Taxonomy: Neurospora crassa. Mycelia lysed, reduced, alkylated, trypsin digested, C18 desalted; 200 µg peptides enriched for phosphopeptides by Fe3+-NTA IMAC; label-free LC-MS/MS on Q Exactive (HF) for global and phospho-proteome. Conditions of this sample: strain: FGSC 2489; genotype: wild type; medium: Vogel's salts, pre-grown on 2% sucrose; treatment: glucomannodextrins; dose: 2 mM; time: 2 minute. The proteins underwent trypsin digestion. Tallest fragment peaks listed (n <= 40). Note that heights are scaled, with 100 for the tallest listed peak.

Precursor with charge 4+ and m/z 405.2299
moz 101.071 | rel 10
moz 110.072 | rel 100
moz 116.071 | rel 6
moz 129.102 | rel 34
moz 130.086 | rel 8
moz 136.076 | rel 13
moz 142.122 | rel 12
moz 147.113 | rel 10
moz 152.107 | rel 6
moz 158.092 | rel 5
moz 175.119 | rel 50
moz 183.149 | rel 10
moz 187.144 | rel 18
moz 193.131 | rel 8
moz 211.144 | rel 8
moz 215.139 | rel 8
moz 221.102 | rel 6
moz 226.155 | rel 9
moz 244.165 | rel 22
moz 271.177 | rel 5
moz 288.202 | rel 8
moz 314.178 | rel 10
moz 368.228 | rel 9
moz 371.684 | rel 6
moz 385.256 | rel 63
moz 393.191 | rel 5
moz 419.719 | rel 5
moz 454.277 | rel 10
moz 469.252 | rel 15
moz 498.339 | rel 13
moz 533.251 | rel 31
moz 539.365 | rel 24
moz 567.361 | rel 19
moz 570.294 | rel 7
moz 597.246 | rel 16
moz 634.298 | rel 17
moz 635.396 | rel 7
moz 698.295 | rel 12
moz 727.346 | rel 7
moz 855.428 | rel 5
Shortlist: {"KQYAGHGLQHLPLR": "90%"}
Mods: none; Elemental formula: C73H116N24O18; Calculated monoisotopic mass: 1616.8899 Da; Error: +0.3 ppm; Cleavages seen: 6 of 13; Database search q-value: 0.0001; Protein match: Bifunctional purine biosynthesis protein (ad-5, Q7SDI1); Location: 193-206; Species: Neurospora crassa; Observed mass: 1616.890 Da; Residues the ladder does not order: K1-G7, L8-Q9
Labelled peaks:
ion	m/z
imm Q	101.071
imm H	110.072
imm Y	136.076
y1-NH3	158.092
y1	175.119
LP-CO internal	183.149
y3^2+	193.131
LP internal	211.144
y2-NH3	271.177
y2	288.202
y3-NH3	368.228
b7^2+	371.684
y3	385.256
y4	498.339
y5	635.396